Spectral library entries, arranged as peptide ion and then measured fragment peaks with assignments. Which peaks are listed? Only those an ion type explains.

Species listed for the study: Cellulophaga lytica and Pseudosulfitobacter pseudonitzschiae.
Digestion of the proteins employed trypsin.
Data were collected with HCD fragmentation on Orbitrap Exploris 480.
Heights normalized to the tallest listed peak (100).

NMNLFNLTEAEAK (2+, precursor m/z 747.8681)
104.053, 6 M immonium
120.081, 6 F immonium
129.102, 5 y1-H2O
147.113, 4 y1
200.139, 14 y2-H2O
218.096, 37 a2
218.150, 14 y2
228.135, 10 NL internal
229.064, 9 b2-NH3
246.091, 73 b2
262.118, 3 FN internal
329.182, 6 y3-H2O
342.125, 3 b3-H2O
343.108, 12 b3-NH3
347.192, 8 y3
359.177, 5 MNL internal
360.134, 48 b3
375.202, 7 NLF internal
418.229, 17 y4
445.222, 4 a4
456.192, 4 b4-NH3
473.218, 20 b4
489.244, 3 NLFN internal
529.259, 4 y5-H2O
547.272, 13 y5
603.260, 3 b5-NH3
620.288, 3 b5
630.309, 3 y6-H2O
648.321, 41 y6
739.355, 4 precursor-NH3²⁺
743.388, 3 y7-H2O
761.405, 24 y7
857.431, 3 y8-H2O
858.427, 6 y8-NH3
875.448, 60 y8
1004.497, 3 y9-H2O
1005.491, 4 y9-NH3
1022.516, 100 y9
1135.601, 36 y10
1232.620, 8 y11-NH3
1249.642, 49 y11
Confidence: 99%

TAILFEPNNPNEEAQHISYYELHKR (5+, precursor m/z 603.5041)
101.071, 16 Q immonium
102.055, 22 E immonium
110.071, 26 H immonium
120.081, 53 F immonium
136.076, 23 Y immonium
145.097, 63 a2
173.092, 63 b2
175.119, 19 y1
199.181, 27 IL-CO internal
212.103, 50 PN internal
227.175, 20 IL internal
228.134, 15 y5³⁺
233.165, 22 LF-CO internal
249.124, 15 FE-CO internal
261.160, 21 LF internal
277.119, 18 FE internal
286.176, 46 b3
326.146, 29 PNN internal
399.263, 18 b4
440.273, 18 y3
548.281, 19 y8²⁺
553.359, 15 y4
671.999, 100 y16³⁺
673.352, 30 y10²⁺
675.378, 20 b6
682.408, 17 y5
772.903, 19 y12²⁺
773.401, 21 y12²⁺+i
780.379, 28 y19³⁺
837.425, 23 y13²⁺
845.467, 17 y6
901.947, 25 y14²⁺
958.966, 35 y15²⁺
1007.496, 47 y16²⁺
1095.559, 56 y8
1208.649, 12 y9
Confidence: 99%

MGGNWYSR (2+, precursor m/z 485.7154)
104.053, 59 M immonium
136.076, 2 Y immonium
159.092, 6 W immonium
161.075, 4 a2
175.120, 5 y1
189.070, 10 b2
229.093, 2 GGN internal
246.092, 4 b3
262.152, 9 y2
360.134, 2 b4
411.682, 4 y7-NH3²⁺
425.215, 19 y3
477.200, 9 precursor-NH3²⁺
611.294, 17 y4
782.361, 26 y6
822.351, 8 y7-NH3
839.381, 100 y7
Confidence: 99%

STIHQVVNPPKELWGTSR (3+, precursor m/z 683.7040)
110.071, 37 H immonium
175.119, 14 y1
189.087, 10 b2
226.155, 7 PK internal
251.151, 7 IH internal
266.124, 13 HQ internal
275.140, 11 b5-H2O²⁺
323.208, 15 PPK internal
411.235, 9 a4
420.220, 22 y4
439.231, 20 b4
537.288, 13 b10²⁺
567.287, 23 b5
583.314, 67 y15³⁺
585.818, 100 y10²⁺
606.300, 31 y5
621.008, 10 y16³⁺
621.343, 13 y16³⁺+i
642.833, 12 y11²⁺
665.852, 8 b12²⁺
666.355, 35 b6
677.703, 7 precursor-H2O³⁺
678.029, 18 precursor-NH3³⁺
692.368, 16 y12²⁺
719.386, 23 y6
741.907, 25 y13²⁺
765.428, 19 b7
797.425, 18 y14-NH3²⁺
805.938, 36 y14²⁺
848.428, 35 y7
874.467, 29 y15²⁺
879.471, 44 b8
976.517, 20 b9
1073.576, 36 b10
1170.634, 30 y10
1284.658, 8 y11
Confidence: 99%

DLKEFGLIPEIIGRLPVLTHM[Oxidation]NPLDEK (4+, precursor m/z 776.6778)
110.072, 14 H immonium
120.081, 7 F immonium
129.102, 100 y1-H2O
147.113, 12 y1
201.123, 17 a2
227.103, 8 PE internal
258.145, 29 y2-H2O
276.156, 35 y2
318.182, 21 FGL internal
334.140, 10 EFG internal
357.213, 9 b3
447.222, 16 EFGL internal
468.242, 15 b4-H2O
486.255, 34 b4
500.229, 8 y8²⁺
601.319, 13 y5
633.326, 12 b5
690.344, 8 b6
715.371, 13 y6
730.063, 59 y19³⁺
747.921, 7 y26⁴⁺
748.169, 8 y26⁴⁺+i
748.419, 11 y26⁴⁺+2i
767.756, 11 y20³⁺
772.429, 8 precursor-NH3⁴⁺
803.431, 27 b7
862.398, 11 y7
867.477, 8 b23³⁺
868.479, 9 y15²⁺
873.484, 9 y23³⁺
916.507, 22 b8
925.006, 16 y16²⁺
943.518, 16 b25³⁺
981.555, 9 y17²⁺
999.468, 7 y8
1062.601, 46 y19-CH4SO²⁺
1085.592, 9 y19-H2O²⁺
1094.603, 91 y19²⁺
1151.144, 7 y20²⁺
Confidence: 99%